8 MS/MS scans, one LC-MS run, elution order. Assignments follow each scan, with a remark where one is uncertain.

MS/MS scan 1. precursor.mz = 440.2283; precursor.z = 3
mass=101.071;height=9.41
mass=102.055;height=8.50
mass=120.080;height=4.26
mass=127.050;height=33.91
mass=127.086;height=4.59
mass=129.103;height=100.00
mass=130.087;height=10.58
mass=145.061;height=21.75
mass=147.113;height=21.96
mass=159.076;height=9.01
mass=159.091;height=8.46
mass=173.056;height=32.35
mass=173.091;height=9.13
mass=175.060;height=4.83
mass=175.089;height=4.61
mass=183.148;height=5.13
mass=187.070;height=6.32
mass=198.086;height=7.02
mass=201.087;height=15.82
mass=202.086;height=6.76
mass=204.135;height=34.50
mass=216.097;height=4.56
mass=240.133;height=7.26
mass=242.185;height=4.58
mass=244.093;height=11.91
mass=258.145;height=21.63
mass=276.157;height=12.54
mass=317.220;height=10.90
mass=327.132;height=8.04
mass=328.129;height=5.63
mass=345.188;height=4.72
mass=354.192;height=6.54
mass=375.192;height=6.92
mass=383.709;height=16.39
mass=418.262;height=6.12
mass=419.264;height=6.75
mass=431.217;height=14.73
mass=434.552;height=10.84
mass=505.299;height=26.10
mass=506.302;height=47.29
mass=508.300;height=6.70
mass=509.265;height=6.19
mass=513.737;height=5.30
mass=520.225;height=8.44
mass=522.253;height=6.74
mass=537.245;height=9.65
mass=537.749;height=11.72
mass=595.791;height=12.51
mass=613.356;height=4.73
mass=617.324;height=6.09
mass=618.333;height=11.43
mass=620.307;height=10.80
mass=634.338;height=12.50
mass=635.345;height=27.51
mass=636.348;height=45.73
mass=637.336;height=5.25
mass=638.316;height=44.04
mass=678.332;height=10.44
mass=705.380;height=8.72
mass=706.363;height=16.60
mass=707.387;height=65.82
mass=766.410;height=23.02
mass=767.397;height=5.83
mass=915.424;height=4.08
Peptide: KVQEKWEDEK
ID confidence: 90%
Alternatives: nothing close
Fragment ions:
  147.113 y1
  276.157 y2
  520.225 y4
  595.791 y9++
  613.356 b5
  522.253 b8++
  129.103 y1-H2O
  130.087 y1-NH3
  258.145 y2-H2O
  537.245 y8-H2O++
  537.749 y8-NH3++
  434.552 p-NH3+++
  101.071 Q immonium
  102.055 E immonium
  159.091 W immonium
Probable co-eluting peptide: GDAESTIGK/2 at m/z 439.22, with b2 173.056, y2 204.135, b3 244.093, y3 317.220, y5 505.299, y6 634.338, y7 705.380

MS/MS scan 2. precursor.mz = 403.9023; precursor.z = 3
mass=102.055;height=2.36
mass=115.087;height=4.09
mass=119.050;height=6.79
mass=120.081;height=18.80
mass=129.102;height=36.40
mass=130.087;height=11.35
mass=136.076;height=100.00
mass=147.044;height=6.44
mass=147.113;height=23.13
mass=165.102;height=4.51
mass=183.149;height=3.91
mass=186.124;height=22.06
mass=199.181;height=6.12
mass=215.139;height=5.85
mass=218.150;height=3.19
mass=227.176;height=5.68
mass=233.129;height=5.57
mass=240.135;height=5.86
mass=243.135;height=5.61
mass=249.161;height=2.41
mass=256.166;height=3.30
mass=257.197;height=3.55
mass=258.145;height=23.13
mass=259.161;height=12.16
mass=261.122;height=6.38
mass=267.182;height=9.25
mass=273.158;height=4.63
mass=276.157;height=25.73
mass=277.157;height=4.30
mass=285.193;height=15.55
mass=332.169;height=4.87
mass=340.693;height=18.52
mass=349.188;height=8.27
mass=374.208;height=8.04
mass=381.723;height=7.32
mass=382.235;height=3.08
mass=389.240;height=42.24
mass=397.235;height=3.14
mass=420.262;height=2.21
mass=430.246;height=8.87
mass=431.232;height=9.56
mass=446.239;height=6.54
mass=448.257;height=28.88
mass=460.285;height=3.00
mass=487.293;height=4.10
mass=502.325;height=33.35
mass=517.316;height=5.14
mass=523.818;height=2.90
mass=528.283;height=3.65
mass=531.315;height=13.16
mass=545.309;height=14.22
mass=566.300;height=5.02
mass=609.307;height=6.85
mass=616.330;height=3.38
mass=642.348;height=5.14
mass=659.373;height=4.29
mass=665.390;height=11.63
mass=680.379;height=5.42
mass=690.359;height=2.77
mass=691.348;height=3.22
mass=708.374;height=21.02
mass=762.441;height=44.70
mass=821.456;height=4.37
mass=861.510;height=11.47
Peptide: YGKVPYIIEK
ID confidence: 99%
Alternatives: nothing close
Fragment ions:
  147.113 y1
  276.157 y2
  389.240 y3
  502.325 y4
  665.390 y5
  762.441 y6
  381.723 y6++
  861.510 y7
  523.818 y9++
  349.188 b3
  448.257 b4
  545.309 b5
  273.158 b5++
  708.374 b6
  821.456 b7
  129.102 y1-H2O
  130.087 y1-NH3
  258.145 y2-H2O
  430.246 b4-H2O
  431.232 b4-NH3
  528.283 b5-NH3
  690.359 b6-H2O
  691.348 b6-NH3
  420.262 a4
  517.316 a5
  680.379 a6
  186.124 int(GK)
  199.181 int(II-CO)
  215.139 int(IE-CO)
  227.176 int(II)
  233.129 int(PY-CO)
  243.135 int(IE)
  249.161 int(YI-CO)
  261.122 int(PY)
  277.157 int(YI)
  285.193 int(GKV)
  374.208 int(PYI)
  487.293 int(PYII)
  102.055 E immonium
  136.076 Y immonium

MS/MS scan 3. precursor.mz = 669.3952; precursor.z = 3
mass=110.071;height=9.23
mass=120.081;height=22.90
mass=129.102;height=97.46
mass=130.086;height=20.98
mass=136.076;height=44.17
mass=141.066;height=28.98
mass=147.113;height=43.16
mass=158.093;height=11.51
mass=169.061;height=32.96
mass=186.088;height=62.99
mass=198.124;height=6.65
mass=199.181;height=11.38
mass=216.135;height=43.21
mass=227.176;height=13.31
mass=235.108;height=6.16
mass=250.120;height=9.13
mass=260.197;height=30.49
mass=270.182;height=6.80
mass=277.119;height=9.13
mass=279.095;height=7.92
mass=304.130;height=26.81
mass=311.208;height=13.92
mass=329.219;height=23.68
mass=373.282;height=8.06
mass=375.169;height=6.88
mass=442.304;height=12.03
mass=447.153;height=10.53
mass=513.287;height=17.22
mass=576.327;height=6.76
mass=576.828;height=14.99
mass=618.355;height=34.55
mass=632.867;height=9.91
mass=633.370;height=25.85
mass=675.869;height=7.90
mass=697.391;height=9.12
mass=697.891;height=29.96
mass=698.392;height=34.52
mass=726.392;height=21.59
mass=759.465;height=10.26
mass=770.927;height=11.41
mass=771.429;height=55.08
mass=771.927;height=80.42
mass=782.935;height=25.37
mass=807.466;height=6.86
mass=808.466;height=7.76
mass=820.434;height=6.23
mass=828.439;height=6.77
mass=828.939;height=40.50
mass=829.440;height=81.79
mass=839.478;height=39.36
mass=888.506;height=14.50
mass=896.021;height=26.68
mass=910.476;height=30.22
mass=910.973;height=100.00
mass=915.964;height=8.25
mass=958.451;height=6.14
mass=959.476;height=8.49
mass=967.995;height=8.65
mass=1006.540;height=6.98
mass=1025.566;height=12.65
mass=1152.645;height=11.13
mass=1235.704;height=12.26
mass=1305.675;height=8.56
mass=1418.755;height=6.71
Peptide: SKILITDPLHESAVEILK
ID confidence: 99%
Alternatives: nothing close
Fragment ions:
  147.113 y1
  260.197 y2
  373.282 y3
  759.465 y7
  888.506 y8
  1025.566 y9
  513.287 y9++
  1235.704 y11
  618.355 y11++
  675.869 y12++
  726.392 y13++
  782.935 y14++
  839.478 y15++
  896.021 y16++
  216.135 b2
  329.219 b3
  442.304 b4
  129.102 y1-H2O
  130.086 y1-NH3
  198.124 b2-H2O
  311.208 b3-H2O
  110.071 H immonium

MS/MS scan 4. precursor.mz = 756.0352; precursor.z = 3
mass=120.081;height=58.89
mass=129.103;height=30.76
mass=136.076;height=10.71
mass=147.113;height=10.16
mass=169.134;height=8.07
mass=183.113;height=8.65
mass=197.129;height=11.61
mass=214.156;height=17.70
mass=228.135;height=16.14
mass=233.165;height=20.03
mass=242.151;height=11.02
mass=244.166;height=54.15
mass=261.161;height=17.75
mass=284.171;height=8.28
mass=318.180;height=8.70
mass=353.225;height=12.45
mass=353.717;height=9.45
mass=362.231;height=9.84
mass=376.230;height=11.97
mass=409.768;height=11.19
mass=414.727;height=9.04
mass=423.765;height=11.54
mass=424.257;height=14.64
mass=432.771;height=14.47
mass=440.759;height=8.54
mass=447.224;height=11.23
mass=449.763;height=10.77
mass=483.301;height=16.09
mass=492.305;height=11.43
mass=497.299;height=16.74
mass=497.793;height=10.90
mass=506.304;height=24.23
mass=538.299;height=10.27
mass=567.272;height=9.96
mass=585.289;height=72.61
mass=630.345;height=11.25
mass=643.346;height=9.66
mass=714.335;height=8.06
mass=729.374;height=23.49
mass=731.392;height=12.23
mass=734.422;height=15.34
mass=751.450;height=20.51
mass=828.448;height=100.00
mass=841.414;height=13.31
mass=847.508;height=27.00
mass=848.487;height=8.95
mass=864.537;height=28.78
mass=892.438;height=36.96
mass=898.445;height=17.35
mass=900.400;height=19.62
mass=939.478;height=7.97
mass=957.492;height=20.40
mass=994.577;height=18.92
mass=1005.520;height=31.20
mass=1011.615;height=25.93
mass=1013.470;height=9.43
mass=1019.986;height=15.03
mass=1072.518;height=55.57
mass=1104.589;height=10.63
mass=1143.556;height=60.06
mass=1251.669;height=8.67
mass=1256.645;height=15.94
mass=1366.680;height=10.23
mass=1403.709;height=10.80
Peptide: LNNENSDIDFVIYGMEKHK
ID confidence: 99%
Alternatives: nothing close
Fragment ions:
  147.113 y1
  284.171 y2
  729.374 y6
  892.438 y7
  1005.520 y8
  1104.589 y9
  1251.669 y10
  1366.680 y11
  841.414 y14++
  898.445 y15++
  1019.986 y17++
  228.135 b2
  900.400 b8
  129.103 y1-H2O
  731.392 y12-H2O++
  120.081 F immonium
  136.076 Y immonium
Probable co-eluting peptide: QIAKNPVIFLADEPTGTLDPK/3 at m/z 756.42, with b2 242.151, y2 244.166, y6 630.345, b7 751.450, y8 828.448, b8 864.537, y9 957.492, y10 1072.518, y11 1143.556, y12 1256.645, y13 1403.709

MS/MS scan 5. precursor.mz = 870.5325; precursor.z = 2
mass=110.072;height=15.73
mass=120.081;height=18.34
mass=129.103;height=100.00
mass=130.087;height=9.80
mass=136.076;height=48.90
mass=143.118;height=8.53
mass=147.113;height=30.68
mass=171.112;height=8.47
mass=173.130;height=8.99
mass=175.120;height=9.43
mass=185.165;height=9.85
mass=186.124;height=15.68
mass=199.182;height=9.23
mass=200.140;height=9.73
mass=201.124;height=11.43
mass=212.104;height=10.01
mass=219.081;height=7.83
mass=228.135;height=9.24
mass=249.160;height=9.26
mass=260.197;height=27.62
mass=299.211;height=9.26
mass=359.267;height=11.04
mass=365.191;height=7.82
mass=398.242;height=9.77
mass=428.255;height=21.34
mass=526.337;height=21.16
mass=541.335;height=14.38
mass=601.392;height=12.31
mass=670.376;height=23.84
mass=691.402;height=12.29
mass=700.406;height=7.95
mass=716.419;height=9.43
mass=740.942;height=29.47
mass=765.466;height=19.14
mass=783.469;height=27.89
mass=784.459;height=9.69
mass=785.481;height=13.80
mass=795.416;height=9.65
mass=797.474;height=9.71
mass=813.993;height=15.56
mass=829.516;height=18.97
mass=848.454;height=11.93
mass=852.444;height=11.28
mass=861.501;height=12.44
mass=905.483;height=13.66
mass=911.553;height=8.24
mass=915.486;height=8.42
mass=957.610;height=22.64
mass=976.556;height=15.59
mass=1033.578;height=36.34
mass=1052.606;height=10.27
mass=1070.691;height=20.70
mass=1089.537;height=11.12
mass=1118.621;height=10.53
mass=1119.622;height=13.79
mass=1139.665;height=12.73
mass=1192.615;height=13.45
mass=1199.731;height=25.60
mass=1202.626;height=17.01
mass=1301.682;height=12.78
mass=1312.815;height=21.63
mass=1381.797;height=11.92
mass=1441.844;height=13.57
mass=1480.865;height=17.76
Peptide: LGKELELKLDLEVLK
ID confidence: 75%
Alternatives: LGKELELKLDLEVIK (prob. 25%)
Fragment ions, assuming the first:
  147.113 y1
  260.197 y2
  359.267 y3
  601.392 y5
  716.419 y6
  829.516 y7
  957.610 y8
  1070.691 y9
  1199.731 y10
  1312.815 y11
  1441.844 y12
  785.481 y13++
  813.993 y14++
  171.112 b2
  299.211 b3
  428.255 b4
  541.335 b5
  670.376 b6
  783.469 b7
  911.553 b8
  1139.665 b10
  1381.797 b12
  691.402 b12++
  1480.865 b13
  740.942 b13++
  797.474 b14++
  129.103 y1-H2O
  130.087 y1-NH3
  143.118 a2
  186.124 int(GK)
Probable co-eluting peptide: MVEEIKPDFIVYIGPNPAAPGPKK/3 at m/z 870.81, with y5 526.337, y8 765.466, y10 976.556, y11 1033.578, b9 1089.537, b11 1301.682

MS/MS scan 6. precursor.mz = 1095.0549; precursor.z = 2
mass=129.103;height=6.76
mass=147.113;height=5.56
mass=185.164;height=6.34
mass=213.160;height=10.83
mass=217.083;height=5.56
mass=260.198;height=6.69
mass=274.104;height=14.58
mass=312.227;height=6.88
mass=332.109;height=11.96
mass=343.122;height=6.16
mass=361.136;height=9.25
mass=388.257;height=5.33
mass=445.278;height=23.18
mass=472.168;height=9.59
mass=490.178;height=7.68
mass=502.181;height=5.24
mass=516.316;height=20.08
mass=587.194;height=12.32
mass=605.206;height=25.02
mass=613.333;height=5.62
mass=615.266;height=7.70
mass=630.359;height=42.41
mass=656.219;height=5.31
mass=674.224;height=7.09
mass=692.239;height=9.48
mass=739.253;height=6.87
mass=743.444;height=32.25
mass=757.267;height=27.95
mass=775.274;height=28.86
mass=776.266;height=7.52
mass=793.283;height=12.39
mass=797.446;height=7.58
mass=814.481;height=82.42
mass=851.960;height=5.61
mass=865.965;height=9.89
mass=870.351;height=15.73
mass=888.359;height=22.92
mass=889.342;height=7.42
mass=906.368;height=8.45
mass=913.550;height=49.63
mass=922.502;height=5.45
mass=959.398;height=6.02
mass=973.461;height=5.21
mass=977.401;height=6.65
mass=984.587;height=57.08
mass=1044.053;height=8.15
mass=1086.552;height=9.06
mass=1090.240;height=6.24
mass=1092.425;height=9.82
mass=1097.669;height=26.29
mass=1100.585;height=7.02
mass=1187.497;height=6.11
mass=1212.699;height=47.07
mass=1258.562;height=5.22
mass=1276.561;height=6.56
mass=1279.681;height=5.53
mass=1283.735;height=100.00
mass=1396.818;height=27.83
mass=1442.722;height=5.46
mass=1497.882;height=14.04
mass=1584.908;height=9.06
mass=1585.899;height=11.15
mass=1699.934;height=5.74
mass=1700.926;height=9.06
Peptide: SGESEDSTIADLAVALNAGQIK
ID confidence: 99%
Alternatives: nothing close
Fragment ions:
  147.113 y1
  260.198 y2
  388.257 y3
  445.278 y4
  516.316 y5
  630.359 y6
  743.444 y7
  814.481 y8
  913.550 y9
  984.587 y10
  1097.669 y11
  1212.699 y12
  1283.735 y13
  1396.818 y14
  1497.882 y15
  1584.908 y16
  1699.934 y17
  274.104 b3
  361.136 b4
  490.178 b5
  605.206 b6
  692.239 b7
  793.283 b8
  906.368 b9
  977.401 b10
  1092.425 b11
  1276.561 b13
  129.103 y1-H2O
  613.333 y6-NH3
  797.446 y8-NH3
  343.122 b4-H2O
  472.168 b5-H2O
  587.194 b6-H2O
  674.224 b7-H2O
  775.274 b8-H2O
  888.359 b9-H2O
  959.398 b10-H2O
  217.083 int(ES)
  332.109 int(SED)
  1585.899 y16 isotope
  1700.926 y17 isotope

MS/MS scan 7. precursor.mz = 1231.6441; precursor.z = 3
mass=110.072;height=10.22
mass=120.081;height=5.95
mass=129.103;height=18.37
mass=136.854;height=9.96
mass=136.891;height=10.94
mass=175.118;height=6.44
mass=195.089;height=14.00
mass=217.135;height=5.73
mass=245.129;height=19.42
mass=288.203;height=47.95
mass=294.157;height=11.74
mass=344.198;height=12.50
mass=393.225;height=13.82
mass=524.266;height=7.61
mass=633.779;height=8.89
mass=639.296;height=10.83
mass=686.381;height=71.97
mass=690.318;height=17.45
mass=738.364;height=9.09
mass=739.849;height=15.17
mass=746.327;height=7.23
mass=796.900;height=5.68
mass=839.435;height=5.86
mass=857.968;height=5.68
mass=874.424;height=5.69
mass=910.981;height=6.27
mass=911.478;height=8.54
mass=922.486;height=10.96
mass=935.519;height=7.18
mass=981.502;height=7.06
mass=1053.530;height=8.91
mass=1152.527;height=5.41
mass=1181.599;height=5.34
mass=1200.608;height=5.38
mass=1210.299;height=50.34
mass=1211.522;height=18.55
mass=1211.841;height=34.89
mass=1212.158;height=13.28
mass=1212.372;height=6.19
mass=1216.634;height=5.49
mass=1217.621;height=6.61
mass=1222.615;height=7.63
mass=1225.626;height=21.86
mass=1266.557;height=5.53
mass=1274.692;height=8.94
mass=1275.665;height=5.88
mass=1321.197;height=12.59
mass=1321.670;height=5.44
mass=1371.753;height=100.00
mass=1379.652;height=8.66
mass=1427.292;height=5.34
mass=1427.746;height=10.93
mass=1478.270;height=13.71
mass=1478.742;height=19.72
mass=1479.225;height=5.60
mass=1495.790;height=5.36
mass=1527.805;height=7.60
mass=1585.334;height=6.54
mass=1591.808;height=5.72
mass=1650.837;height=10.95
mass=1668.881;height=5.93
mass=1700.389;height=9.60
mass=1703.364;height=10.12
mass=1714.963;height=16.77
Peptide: DGTETELKYDNLVLATGGTPFVPPIEGVTLDGVFK
ID confidence: 45%
Alternatives: DGTETEIKYDNLVLATGGTPFVPPIEGVTLDGVFK (prob. 45%)
Fragment ions, assuming the first:
  935.519 y9
  1274.692 y12
  1371.753 y13
  686.381 y13++
  1714.963 y16
  857.968 y16++
  746.327 b7
  874.424 b8
  1152.527 b10
  1266.557 b11
  633.779 b11++
  1379.652 b12
  690.318 b12++
  739.849 b13++
  1591.808 b14
  1650.837 b32++
  1700.389 b33++
  129.103 y1-H2O
  524.266 y10-NH3++
  1225.626 p-H2O+++
  344.198 int(PFV)
  120.081 F immonium

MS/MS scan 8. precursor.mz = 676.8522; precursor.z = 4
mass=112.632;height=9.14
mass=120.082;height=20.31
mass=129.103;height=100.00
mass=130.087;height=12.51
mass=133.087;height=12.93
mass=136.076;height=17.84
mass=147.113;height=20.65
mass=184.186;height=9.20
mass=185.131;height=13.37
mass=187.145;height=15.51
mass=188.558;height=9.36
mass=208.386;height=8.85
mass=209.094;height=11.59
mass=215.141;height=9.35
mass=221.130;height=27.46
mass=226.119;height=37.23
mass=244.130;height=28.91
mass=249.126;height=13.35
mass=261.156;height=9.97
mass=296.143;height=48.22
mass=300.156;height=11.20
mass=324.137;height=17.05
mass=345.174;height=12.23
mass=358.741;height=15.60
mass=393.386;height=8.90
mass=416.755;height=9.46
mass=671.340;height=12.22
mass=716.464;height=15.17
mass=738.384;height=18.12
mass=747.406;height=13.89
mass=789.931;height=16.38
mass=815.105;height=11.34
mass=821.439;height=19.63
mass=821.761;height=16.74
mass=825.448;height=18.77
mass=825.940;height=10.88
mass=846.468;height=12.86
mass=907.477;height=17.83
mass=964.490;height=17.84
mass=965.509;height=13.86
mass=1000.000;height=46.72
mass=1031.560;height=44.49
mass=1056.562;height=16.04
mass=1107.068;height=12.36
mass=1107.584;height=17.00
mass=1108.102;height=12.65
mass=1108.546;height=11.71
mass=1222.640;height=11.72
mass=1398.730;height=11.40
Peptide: DKTFTIADYAKLDFDEDSGKIALK
ID confidence: 90%
Alternatives: nothing close
Fragment ions:
  147.113 y1
  716.464 y7
  358.741 y7++
  1222.640 y11
  789.931 y14++
  825.448 y15++
  964.490 y17++
  1000.000 y18++
  1056.562 y19++
  1107.068 y20++
  738.384 y20+++
  244.130 b2
  345.174 b3
  129.103 y1-H2O
  130.087 y1-NH3
  226.119 b2-H2O
  1108.546 b10-H2O
  300.156 int(IAD)
  120.082 F immonium
  136.076 Y immonium

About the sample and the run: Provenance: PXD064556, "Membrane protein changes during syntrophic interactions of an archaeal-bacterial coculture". Species in the dataset: Nitratidesulfovibrio vulgaris str. Hildenborough and Methanococcus maripaludis S2. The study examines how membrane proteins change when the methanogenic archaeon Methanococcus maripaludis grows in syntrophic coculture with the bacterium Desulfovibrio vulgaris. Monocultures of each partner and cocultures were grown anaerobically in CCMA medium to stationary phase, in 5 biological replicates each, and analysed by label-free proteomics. The enzyme used for digestion was trypsin. Fragmentation: HCD; instrument: Orbitrap Exploris 480.